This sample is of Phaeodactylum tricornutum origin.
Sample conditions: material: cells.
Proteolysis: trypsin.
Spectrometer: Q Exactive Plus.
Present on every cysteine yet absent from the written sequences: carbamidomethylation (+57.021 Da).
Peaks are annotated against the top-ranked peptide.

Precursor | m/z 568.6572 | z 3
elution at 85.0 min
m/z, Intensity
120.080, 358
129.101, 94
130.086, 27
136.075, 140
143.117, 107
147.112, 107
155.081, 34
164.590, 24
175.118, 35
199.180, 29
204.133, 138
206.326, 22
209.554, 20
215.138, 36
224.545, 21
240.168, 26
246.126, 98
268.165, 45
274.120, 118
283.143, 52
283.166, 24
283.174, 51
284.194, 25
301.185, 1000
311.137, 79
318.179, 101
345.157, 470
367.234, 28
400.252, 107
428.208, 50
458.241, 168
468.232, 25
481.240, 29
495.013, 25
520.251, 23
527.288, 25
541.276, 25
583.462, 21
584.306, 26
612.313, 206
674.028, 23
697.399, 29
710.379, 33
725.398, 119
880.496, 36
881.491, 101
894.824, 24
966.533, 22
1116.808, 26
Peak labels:
  120.080 imm(F)
  129.101 y1-H2O
  130.086 y1-NH3
  136.075 imm(Y)
  147.112 y1
  155.081 PG internal
  204.133 y2
  246.126 a2
  268.165 IPG internal
  274.120 b2
  283.143 FY-CO internal
  283.174 y3-H2O
  301.185 y3
  311.137 FY internal
  318.179 GLF internal
  345.157 b3
  367.234 PGLV internal
  400.252 y4
  458.241 b4
  481.240 GLFY internal
  612.313 b6
  697.399 a7
  710.379 y6
  725.398 b7
  881.491 b9
Match: CLAIPGLVGLFYVPGK (confidence 99%)
Theoretical neutral mass: 1702.9480 Da | Intensity explained: 84% | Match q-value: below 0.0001 | Protein match: CDP-diacylglycerol--glycerol-3-phosphate 3-phosphatidyltransferase (PTTT1_LOCUS1565, A0A8J9WYI0) | Location: 10-25 | Precursor neutral mass: 1702.950 Da | Stretches of unproven order: C1-L2, P5-G6, V8-G9, F11-Y12